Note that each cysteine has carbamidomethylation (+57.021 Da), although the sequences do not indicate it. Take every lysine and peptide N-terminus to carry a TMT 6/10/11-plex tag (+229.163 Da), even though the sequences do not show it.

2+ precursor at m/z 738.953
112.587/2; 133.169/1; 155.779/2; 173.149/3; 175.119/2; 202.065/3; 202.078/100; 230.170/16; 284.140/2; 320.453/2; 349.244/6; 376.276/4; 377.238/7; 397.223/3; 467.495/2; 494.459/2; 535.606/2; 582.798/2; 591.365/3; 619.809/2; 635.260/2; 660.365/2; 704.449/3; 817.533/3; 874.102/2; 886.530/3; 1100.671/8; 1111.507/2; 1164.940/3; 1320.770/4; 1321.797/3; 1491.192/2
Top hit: FPWLITNK (98%)
Formula: C67[13C]8H115N13[15N]2O15; Share of listed intensity explained: 28%; Cleavages seen: 5 of 7; Measured neutral mass: 1475.891 Da
Matched peaks:
m/z 230.170: tag ion
m/z 349.244: a1
m/z 376.276: y1
m/z 377.238: b1
m/z 591.365: y3
m/z 660.365: b3
m/z 704.449: y4
m/z 817.533: y5
m/z 886.530: b5
m/z 1100.671: y7

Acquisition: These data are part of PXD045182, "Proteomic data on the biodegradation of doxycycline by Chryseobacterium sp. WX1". Derived from Chryseobacterium sp. P567. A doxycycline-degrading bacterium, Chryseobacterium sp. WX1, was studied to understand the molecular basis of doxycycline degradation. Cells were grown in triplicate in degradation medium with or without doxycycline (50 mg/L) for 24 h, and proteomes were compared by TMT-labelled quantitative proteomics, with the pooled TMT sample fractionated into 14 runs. Sample conditions: strain: WX1; material: cells; time: 24 h; medium: doxycycline degradation medium. The proteins had been digested by trypsin. Tandem mass spectra were obtained on Orbitrap Exploris 480 by means of HCD fragmentation.